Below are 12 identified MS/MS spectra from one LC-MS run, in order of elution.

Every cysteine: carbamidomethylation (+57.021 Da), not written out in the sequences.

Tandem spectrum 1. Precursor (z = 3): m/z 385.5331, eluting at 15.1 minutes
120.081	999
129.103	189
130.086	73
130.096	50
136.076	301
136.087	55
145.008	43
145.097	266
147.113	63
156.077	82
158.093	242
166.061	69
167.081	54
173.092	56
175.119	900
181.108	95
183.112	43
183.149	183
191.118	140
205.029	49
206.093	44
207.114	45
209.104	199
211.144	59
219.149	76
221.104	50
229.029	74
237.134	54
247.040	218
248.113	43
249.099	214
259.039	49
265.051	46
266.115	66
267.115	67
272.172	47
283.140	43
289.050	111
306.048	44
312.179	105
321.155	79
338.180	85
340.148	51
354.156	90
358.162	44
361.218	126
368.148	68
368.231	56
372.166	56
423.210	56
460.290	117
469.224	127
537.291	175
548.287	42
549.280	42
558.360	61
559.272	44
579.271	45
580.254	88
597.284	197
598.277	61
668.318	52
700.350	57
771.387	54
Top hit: FVHAYPQHR (confidence 0.98)
Precursor mass error: -0.6 ppm; Protein: Succinyl-diaminopimelate desuccinylase (dapE, B4EY70); Location: 115-123; Organism: Proteus mirabilis
Ions assigned:
120.081	999	immonium F
129.103	189	?
130.086	73	?
130.096	50	?
136.076	301	immonium Y
136.087	55	?
145.008	43	?
145.097	266	?
147.113	63	?
156.077	82	?
158.093	242	y1-NH3
166.061	69	?
167.081	54	?
173.092	56	?
175.119	900	y1
181.108	95	?
183.112	43	?
183.149	183	?
191.118	140	?
205.029	49	?
206.093	44	?
207.114	45	?
209.104	199	?
211.144	59	?
219.149	76	a2
221.104	50	?
229.029	74	?
237.134	54	?
247.040	218	?
248.113	43	?
249.099	214	?
259.039	49	?
265.051	46	?
266.115	66	?
267.115	67	?
272.172	47	?
283.140	43	?
289.050	111	?
306.048	44	?
312.179	105	y2
321.155	79	?
338.180	85	?
340.148	51	?
354.156	90	?
358.162	44	?
361.218	126	?
368.148	68	?
368.231	56	?
372.166	56	int(HAY)
423.210	56	y3-NH3
460.290	117	?
469.224	127	?
537.291	175	y4
548.287	42	?
549.280	42	?
558.360	61	?
559.272	44	?
579.271	45	?
580.254	88	?
597.284	197	?
598.277	61	?
668.318	52	?
700.350	57	y5
771.387	54	y6

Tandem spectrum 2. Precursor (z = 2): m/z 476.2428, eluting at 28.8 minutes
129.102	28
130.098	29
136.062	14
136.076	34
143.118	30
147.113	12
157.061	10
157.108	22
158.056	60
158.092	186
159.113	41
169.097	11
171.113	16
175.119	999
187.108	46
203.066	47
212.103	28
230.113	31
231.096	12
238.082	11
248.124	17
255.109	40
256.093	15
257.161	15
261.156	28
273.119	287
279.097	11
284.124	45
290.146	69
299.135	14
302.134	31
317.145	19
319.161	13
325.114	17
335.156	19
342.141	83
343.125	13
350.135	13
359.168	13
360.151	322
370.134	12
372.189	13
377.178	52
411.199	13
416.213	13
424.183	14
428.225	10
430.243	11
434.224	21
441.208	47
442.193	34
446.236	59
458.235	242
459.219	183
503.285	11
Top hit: VAYDLENK (confidence 0.90)
Precursor mass error: +0.1 ppm; Protein: Tryptophan--tRNA ligase (trpS, B4F0B6); Location: 241-248; Organism: Proteus mirabilis
Ions assigned:
129.102	28	y1-H2O
130.098	29	?
136.062	14	?
136.076	34	immonium Y
143.118	30	a2
147.113	12	y1
157.061	10	?
157.108	22	?
158.056	60	?
158.092	186	?
159.113	41	?
169.097	11	?
171.113	16	b2
175.119	999	?
187.108	46	?
203.066	47	?
212.103	28	?
230.113	31	?
231.096	12	?
238.082	11	?
248.124	17	?
255.109	40	?
256.093	15	?
257.161	15	?
261.156	28	y2
273.119	287	?
279.097	11	?
284.124	45	?
290.146	69	?
299.135	14	?
302.134	31	?
317.145	19	?
319.161	13	?
325.114	17	?
335.156	19	?
342.141	83	?
343.125	13	?
350.135	13	?
359.168	13	?
360.151	322	?
370.134	12	?
372.189	13	y3-H2O
377.178	52	?
411.199	13	?
416.213	13	?
424.183	14	?
428.225	10	?
430.243	11	?
434.224	21	?
441.208	47	?
442.193	34	?
446.236	59	?
458.235	242	?
459.219	183	?
503.285	11	y4

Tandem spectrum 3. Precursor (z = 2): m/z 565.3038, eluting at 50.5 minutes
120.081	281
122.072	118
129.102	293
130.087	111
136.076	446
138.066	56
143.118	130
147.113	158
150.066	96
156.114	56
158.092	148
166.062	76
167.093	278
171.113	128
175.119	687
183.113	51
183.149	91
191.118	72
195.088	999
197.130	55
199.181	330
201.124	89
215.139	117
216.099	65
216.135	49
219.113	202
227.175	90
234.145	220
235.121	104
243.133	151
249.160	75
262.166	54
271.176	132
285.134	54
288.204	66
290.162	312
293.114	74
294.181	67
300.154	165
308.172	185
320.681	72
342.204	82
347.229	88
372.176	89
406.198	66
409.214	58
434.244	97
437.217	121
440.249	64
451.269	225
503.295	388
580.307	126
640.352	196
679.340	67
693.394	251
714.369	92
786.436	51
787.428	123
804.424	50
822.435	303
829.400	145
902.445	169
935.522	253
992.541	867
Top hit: HGIEIEYIR (confidence 0.99)
Precursor mass error: +0.3 ppm; Protein: UDP-N-acetylglucosamine--N-acetylmuramyl-(pentapeptide) pyrophosphoryl-undecaprenol N-acetylglucosamine transferase (murG, B4F111); Location: 53-61; Organism: Proteus mirabilis
Ions assigned:
120.081	281	?
122.072	118	?
129.102	293	?
130.087	111	?
136.076	446	immonium Y
138.066	56	?
143.118	130	int(GI-CO)
147.113	158	?
150.066	96	?
156.114	56	?
158.092	148	y1-NH3
166.062	76	?
167.093	278	a2
171.113	128	int(GI)
175.119	687	y1
183.113	51	?
183.149	91	?
191.118	72	?
195.088	999	b2
197.130	55	?
199.181	330	?
201.124	89	?
215.139	117	int(IE-CO)
216.099	65	?
216.135	49	?
219.113	202	b4++
227.175	90	?
234.145	220	?
235.121	104	?
243.133	151	int(IE)
249.160	75	?
262.166	54	?
271.176	132	y2-NH3
285.134	54	?
288.204	66	y2
290.162	312	b3-H2O
293.114	74	int(EY)
294.181	67	?
300.154	165	int(GIE)
308.172	185	b3
320.681	72	?
342.204	82	?
347.229	88	?
372.176	89	int(EIE)
406.198	66	int(IEY)
409.214	58	?
434.244	97	y3-NH3
437.217	121	b4
440.249	64	?
451.269	225	y3
503.295	388	?
580.307	126	y4
640.352	196	?
679.340	67	b6
693.394	251	y5
714.369	92	?
786.436	51	?
787.428	123	?
804.424	50	y6-H2O
822.435	303	y6
829.400	145	?
902.445	169	?
935.522	253	y7
992.541	867	y8

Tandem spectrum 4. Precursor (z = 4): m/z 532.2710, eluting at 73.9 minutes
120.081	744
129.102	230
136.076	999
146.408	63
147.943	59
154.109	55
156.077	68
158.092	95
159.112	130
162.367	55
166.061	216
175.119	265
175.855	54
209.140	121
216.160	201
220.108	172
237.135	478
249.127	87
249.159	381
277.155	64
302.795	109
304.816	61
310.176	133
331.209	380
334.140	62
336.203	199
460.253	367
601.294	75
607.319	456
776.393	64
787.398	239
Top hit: VHVMSHALHYGTSVFEGVR (confidence 0.90)
Precursor mass error: +1.0 ppm; Protein: Branched-chain-amino-acid aminotransferase (ilvE, B4F1U2); Location: 22-40; Organism: Proteus mirabilis
Ions assigned:
120.081	744	immonium F
129.102	230	?
136.076	999	immonium Y
146.408	63	?
147.943	59	?
154.109	55	?
156.077	68	?
158.092	95	y1-NH3
159.112	130	?
162.367	55	?
166.061	216	?
175.119	265	y1
175.855	54	?
209.140	121	a2
216.160	201	?
220.108	172	?
237.135	478	b2
249.127	87	?
249.159	381	?
277.155	64	?
302.795	109	?
304.816	61	?
310.176	133	?
331.209	380	y3
334.140	62	int(FEG)
336.203	199	b3
460.253	367	y4
601.294	75	?
607.319	456	y5
776.393	64	y7-NH3
787.398	239	?

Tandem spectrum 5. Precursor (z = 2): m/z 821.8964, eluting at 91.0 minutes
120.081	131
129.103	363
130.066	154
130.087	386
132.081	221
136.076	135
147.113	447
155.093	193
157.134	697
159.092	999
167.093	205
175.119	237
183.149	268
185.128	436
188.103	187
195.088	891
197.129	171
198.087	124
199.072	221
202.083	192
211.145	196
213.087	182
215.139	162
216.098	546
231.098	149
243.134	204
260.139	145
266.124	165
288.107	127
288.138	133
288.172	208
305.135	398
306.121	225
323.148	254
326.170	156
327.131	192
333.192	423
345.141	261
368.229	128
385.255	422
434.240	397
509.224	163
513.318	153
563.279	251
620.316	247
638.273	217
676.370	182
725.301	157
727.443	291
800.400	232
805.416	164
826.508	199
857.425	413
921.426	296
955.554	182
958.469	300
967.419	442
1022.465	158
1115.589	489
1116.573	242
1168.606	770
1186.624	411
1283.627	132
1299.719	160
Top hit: HGQWESIEIETWK (confidence 0.99)
Precursor mass error: -0.3 ppm; Protein: Ribosome maturation factor RimM (rimM, B4EUW5); Location: 52-64; Organism: Proteus mirabilis
Ions assigned:
120.081	131	?
129.103	363	y1-H2O
130.066	154	?
130.087	386	y1-NH3
132.081	221	?
136.076	135	?
147.113	447	y1
155.093	193	?
157.134	697	?
159.092	999	immonium W
167.093	205	a2
175.119	237	?
183.149	268	?
185.128	436	?
188.103	187	?
195.088	891	b2
197.129	171	?
198.087	124	?
199.072	221	?
202.083	192	?
211.145	196	?
213.087	182	?
215.139	162	?
216.098	546	?
231.098	149	?
243.134	204	?
260.139	145	?
266.124	165	?
288.107	127	?
288.138	133	?
288.172	208	?
305.135	398	b3-H2O
306.121	225	b3-NH3
323.148	254	b3
326.170	156	?
327.131	192	?
333.192	423	y2
345.141	261	?
368.229	128	?
385.255	422	?
434.240	397	y3
509.224	163	b4
513.318	153	?
563.279	251	y4
620.316	247	?
638.273	217	b5
676.370	182	y5
725.301	157	b6
727.443	291	?
800.400	232	?
805.416	164	y6
826.508	199	?
857.425	413	?
921.426	296	?
955.554	182	?
958.469	300	?
967.419	442	b8
1022.465	158	?
1115.589	489	?
1116.573	242	y9-H2O
1168.606	770	?
1186.624	411	?
1283.627	132	?
1299.719	160	?

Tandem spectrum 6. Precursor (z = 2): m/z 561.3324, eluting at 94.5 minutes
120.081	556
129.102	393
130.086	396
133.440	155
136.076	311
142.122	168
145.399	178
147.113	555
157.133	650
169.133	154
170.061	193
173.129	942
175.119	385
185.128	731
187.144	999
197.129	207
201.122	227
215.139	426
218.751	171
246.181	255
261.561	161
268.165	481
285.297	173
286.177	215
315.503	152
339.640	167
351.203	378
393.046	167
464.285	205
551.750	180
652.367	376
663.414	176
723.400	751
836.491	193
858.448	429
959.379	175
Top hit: LATIASTLGFK (confidence 0.99)
Precursor mass error: +0.9 ppm; Protein: Uroporphyrinogen-III synthase (hemD, B4F1X2); Location: 217-227; Organism: Proteus mirabilis
Ions assigned:
120.081	556	immonium F
129.102	393	y1-H2O
130.086	396	y1-NH3
133.440	155	?
136.076	311	?
142.122	168	?
145.399	178	?
147.113	555	y1
157.133	650	a2
169.133	154	?
170.061	193	?
173.129	942	?
175.119	385	?
185.128	731	b2
187.144	999	int(TI-CO)
197.129	207	int(TI-H2O)
201.122	227	?
215.139	426	int(TI)
218.751	171	?
246.181	255	?
261.561	161	?
268.165	481	b3-H2O
285.297	173	?
286.177	215	b3
315.503	152	?
339.640	167	?
351.203	378	y3
393.046	167	?
464.285	205	y4
551.750	180	?
652.367	376	y6
663.414	176	?
723.400	751	y7
836.491	193	y8
858.448	429	?
959.379	175	?

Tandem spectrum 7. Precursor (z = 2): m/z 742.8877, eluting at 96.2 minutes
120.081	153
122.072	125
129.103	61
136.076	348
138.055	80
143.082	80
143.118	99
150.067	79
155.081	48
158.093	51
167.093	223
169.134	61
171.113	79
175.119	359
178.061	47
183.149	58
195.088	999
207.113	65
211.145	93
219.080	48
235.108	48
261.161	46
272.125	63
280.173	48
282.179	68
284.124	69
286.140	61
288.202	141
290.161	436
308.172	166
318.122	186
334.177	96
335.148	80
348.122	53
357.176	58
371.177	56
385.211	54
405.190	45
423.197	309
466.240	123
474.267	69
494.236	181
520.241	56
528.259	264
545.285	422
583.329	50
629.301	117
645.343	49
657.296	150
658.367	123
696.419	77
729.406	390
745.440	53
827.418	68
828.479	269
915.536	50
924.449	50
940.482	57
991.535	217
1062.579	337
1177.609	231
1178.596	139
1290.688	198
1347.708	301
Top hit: HGLDAYVALPICR (confidence 0.99)
Precursor mass error: +0.2 ppm; Protein: Type VI secretion system baseplate subunit TssK (PMI0742, B4ET54); Location: 161-173; Organism: Proteus mirabilis
Ions assigned:
120.081	153	?
122.072	125	?
129.103	61	?
136.076	348	immonium Y
138.055	80	?
143.082	80	?
143.118	99	int(GL-CO)
150.067	79	?
155.081	48	?
158.093	51	y1-NH3
167.093	223	a2
169.134	61	?
171.113	79	int(GL)
175.119	359	y1
178.061	47	?
183.149	58	int(LP-CO)
195.088	999	b2
207.113	65	int(AY-CO)
211.145	93	int(LP)
219.080	48	?
235.108	48	int(AY)
261.161	46	?
272.125	63	?
280.173	48	a3
282.179	68	int(ALP)
284.124	69	?
286.140	61	int(GLD)
288.202	141	?
290.161	436	b3-H2O
308.172	166	b3
318.122	186	y2-NH3
334.177	96	int(AYV)
335.148	80	y2
348.122	53	?
357.176	58	int(GLDA)
371.177	56	int(PIC)
385.211	54	?
405.190	45	b4-H2O
423.197	309	b4
466.240	123	a5
474.267	69	?
494.236	181	b5
520.241	56	?
528.259	264	y4-NH3
545.285	422	y4
583.329	50	?
629.301	117	a6
645.343	49	?
657.296	150	b6
658.367	123	y5
696.419	77	?
729.406	390	y6
745.440	53	?
827.418	68	b8
828.479	269	y7
915.536	50	?
924.449	50	?
940.482	57	b9
991.535	217	y8
1062.579	337	y9
1177.609	231	y10
1178.596	139	?
1290.688	198	y11
1347.708	301	y12

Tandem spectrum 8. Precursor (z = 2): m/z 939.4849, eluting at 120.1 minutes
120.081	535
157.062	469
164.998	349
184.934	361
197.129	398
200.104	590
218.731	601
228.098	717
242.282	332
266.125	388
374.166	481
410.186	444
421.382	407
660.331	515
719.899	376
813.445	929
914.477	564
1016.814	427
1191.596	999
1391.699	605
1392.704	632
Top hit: SSAQITVNYTPEELIGR (confidence 0.90)
Precursor mass error: +1.2 ppm; Protein: tRNA-binding domain-containing protein (csaA, B4ETK3); Location: 53-69; Organism: Proteus mirabilis
Ions assigned:
120.081	535	?
157.062	469	b2-H2O
164.998	349	?
184.934	361	?
197.129	398	?
200.104	590	int(AQ)
218.731	601	?
228.098	717	b3-H2O
242.282	332	?
266.125	388	?
374.166	481	b4
410.186	444	?
421.382	407	?
660.331	515	?
719.899	376	?
813.445	929	y7
914.477	564	y8
1016.814	427	?
1191.596	999	y10
1391.699	605	y12
1392.704	632	y12 isotope

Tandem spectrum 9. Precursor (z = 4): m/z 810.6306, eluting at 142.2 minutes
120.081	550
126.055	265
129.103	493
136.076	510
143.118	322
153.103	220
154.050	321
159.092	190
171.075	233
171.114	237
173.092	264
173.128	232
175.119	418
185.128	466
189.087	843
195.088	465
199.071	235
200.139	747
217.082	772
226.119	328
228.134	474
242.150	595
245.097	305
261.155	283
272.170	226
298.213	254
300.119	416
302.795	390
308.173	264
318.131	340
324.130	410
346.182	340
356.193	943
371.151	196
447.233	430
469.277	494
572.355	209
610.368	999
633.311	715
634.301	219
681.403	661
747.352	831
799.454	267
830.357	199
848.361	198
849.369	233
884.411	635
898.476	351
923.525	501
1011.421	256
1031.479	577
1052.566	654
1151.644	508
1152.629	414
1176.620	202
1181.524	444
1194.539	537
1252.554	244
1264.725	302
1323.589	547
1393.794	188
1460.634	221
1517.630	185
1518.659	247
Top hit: SETATDKDYLGIESVIGHEYFHNWTGNR (confidence 0.99)
Precursor mass error: -0.7 ppm; Protein: Aminopeptidase N (pepN, B4EVC1); Location: 280-307; Organism: Proteus mirabilis
Ions assigned:
120.081	550	immonium F
126.055	265	?
129.103	493	?
136.076	510	immonium Y
143.118	322	?
153.103	220	?
154.050	321	?
159.092	190	immonium W
171.075	233	?
171.114	237	?
173.092	264	?
173.128	232	?
175.119	418	y1
185.128	466	?
189.087	843	a2
195.088	465	?
199.071	235	b2-H2O
200.139	747	?
217.082	772	b2
226.119	328	?
228.134	474	?
242.150	595	?
245.097	305	?
261.155	283	?
272.170	226	?
298.213	254	?
300.119	416	b3-H2O
302.795	390	?
308.173	264	int(IGH)
318.131	340	b3
324.130	410	int(GHE)
346.182	340	y3
356.193	943	?
371.151	196	b4-H2O
447.233	430	y4
469.277	494	?
572.355	209	?
610.368	999	?
633.311	715	y5
634.301	219	?
681.403	661	?
747.352	831	y6
799.454	267	?
830.357	199	b8-H2O
848.361	198	b8
849.369	233	?
884.411	635	y7
898.476	351	?
923.525	501	?
1011.421	256	b9
1031.479	577	y8
1052.566	654	?
1151.644	508	?
1152.629	414	?
1176.620	202	?
1181.524	444	b11
1194.539	537	y9
1252.554	244	?
1264.725	302	?
1323.589	547	y10
1393.794	188	?
1460.634	221	y11
1517.630	185	?
1518.659	247	?
Likely interfering peptide: NIQLVELEAPQLPR (2+, m/z 810.46): b2 228.134, y2 272.170, b3 356.193, b4 469.277, y5 610.368, y6 681.403, y8 923.525, y9 1052.566, y10 1151.644, y11 1264.725

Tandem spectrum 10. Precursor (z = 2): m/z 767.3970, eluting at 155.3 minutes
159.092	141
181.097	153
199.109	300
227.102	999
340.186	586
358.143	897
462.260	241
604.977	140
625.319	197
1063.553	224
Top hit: MPELPELVYDSLK (confidence 0.90)
Precursor mass error: -0.1 ppm; Protein: Probable protein kinase UbiB (ubiB, B4EWD1); Location: 459-471; Organism: Proteus mirabilis
Ions assigned:
159.092	141	?
181.097	153	?
199.109	300	int(PE-CO)
227.102	999	int(PE)
340.186	586	int(PEL)
358.143	897	b3
462.260	241	y4
604.977	140	?
625.319	197	y5
1063.553	224	y9

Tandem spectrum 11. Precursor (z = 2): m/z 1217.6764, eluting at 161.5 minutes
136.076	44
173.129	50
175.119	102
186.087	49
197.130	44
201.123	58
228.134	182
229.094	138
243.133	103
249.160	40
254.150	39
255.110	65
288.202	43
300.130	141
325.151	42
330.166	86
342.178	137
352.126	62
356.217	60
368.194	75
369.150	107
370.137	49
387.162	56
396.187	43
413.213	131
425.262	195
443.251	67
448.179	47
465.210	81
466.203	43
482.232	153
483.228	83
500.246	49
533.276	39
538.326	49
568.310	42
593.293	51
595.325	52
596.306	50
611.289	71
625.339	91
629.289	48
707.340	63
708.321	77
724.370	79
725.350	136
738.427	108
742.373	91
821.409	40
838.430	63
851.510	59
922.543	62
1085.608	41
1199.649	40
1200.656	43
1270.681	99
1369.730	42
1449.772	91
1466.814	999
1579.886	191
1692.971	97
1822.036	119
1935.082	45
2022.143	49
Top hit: INNASIELLPVANYAILAEHLR (confidence 0.98)
Precursor mass error: +0.1 ppm; Protein: Glutamate synthase [NADPH] large chain (gltB, B4EXM7); Location: 1406-1427; Organism: Proteus mirabilis
Ions assigned:
136.076	44	immonium Y
173.129	50	int(SI-CO)
175.119	102	y1
186.087	49	int(NA)
197.130	44	int(PV)
201.123	58	int(SI)
228.134	182	b2
229.094	138	int(NN)
243.133	103	int(IE)
249.160	40	?
254.150	39	?
255.110	65	?
288.202	43	y2
300.130	141	int(NNA)
325.151	42	b3-NH3
330.166	86	int(SIE)
342.178	137	b3
352.126	62	?
356.217	60	int(IEL)
368.194	75	?
369.150	107	?
370.137	49	?
387.162	56	int(NNAS)
396.187	43	b4-NH3
413.213	131	b4
425.262	195	y3
443.251	67	int(SIEL)
448.179	47	?
465.210	81	?
466.203	43	?
482.232	153	b5-H2O
483.228	83	b5-NH3
500.246	49	b5
533.276	39	?
538.326	49	?
568.310	42	?
593.293	51	?
595.325	52	b6-H2O
596.306	50	b6-NH3
611.289	71	?
625.339	91	y5
629.289	48	?
707.340	63	?
708.321	77	?
724.370	79	b7-H2O
725.350	136	b7-NH3
738.427	108	y6
742.373	91	b7
821.409	40	?
838.430	63	b8-NH3
851.510	59	y7
922.543	62	y8
1085.608	41	y9
1199.649	40	y10
1200.656	43	y10 isotope
1270.681	99	y11
1369.730	42	?
1449.772	91	y13-NH3
1466.814	999	y13
1579.886	191	y14
1692.971	97	y15
1822.036	119	y16
1935.082	45	y17
2022.143	49	y18

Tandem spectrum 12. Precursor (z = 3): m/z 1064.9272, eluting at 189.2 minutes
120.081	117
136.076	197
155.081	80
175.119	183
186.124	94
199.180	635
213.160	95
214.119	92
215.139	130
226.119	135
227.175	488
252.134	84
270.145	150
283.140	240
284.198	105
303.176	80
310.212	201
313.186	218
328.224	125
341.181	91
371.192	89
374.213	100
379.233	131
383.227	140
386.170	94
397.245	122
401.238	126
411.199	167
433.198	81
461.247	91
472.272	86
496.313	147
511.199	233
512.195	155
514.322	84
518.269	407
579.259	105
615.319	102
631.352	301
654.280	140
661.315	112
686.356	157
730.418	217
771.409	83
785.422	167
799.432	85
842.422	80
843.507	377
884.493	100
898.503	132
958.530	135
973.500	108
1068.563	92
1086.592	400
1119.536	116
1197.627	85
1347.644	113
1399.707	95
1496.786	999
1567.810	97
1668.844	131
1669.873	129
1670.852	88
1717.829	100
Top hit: IITSVAADLMALVLLTAPGQQGADIVLGSAQR (confidence 0.99)
Precursor mass error: +0.3 ppm; Protein: Glycine dehydrogenase (decarboxylating) (gcvP, B4F0N7); Location: 241-272; Organism: Proteus mirabilis
Ions assigned:
120.081	117	?
136.076	197	?
155.081	80	int(PG)
175.119	183	y1
186.124	94	?
199.180	635	a2
213.160	95	int(LV)
214.119	92	?
215.139	130	int(IT)
226.119	135	int(APG)
227.175	488	b2
252.134	84	int(TAP-H2O)
270.145	150	int(TAP)
283.140	240	int(PGQ)
284.198	105	int(ALV)
303.176	80	y2
310.212	201	b3-H2O
313.186	218	?
328.224	125	b3
341.181	91	?
371.192	89	int(AADL)
374.213	100	y3
379.233	131	?
383.227	140	int(LTAP)
386.170	94	?
397.245	122	b4-H2O
401.238	126	int(ITSV)
411.199	167	int(PGQQ)
433.198	81	?
461.247	91	y4
472.272	86	?
496.313	147	b5-H2O
511.199	233	?
512.195	155	?
514.322	84	b5
518.269	407	y5
579.259	105	?
615.319	102	?
631.352	301	y6
654.280	140	?
661.315	112	?
686.356	157	?
730.418	217	y7
771.409	83	b8
785.422	167	?
799.432	85	?
842.422	80	?
843.507	377	y8
884.493	100	b9
898.503	132	?
958.530	135	y9
973.500	108	?
1068.563	92	b11-H2O
1086.592	400	b11
1119.536	116	?
1197.627	85	y12-NH3
1347.644	113	?
1399.707	95	y14
1496.786	999	y15
1567.810	97	y16
1668.844	131	y17
1669.873	129	?
1670.852	88	?
1717.829	100	?

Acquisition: Organisms in this study: Candida albicans and Proteus mirabilis HI4320. The study asks why coinfection of enterocytes with Candida albicans and Proteus mirabilis causes more host cell damage than either microbe alone. For proteomics, P. mirabilis was grown in plain cell culture medium (KBM) or in Candida-conditioned KBM (CCM) for 5 h. Bacterial pellets (proteome) and supernatants (secretome) were analysed to compare hemolysin HpmA abundance. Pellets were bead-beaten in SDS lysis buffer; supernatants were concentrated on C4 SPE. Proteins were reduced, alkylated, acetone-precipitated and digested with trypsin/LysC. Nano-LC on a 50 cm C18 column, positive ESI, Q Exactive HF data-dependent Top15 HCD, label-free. Conditions of this sample: strain: HI4320; medium: KBM cell culture medium; treatment: none (unconditioned medium); time: 5 h. Cleavage enzyme: trypsin. Measured on Q Exactive HF.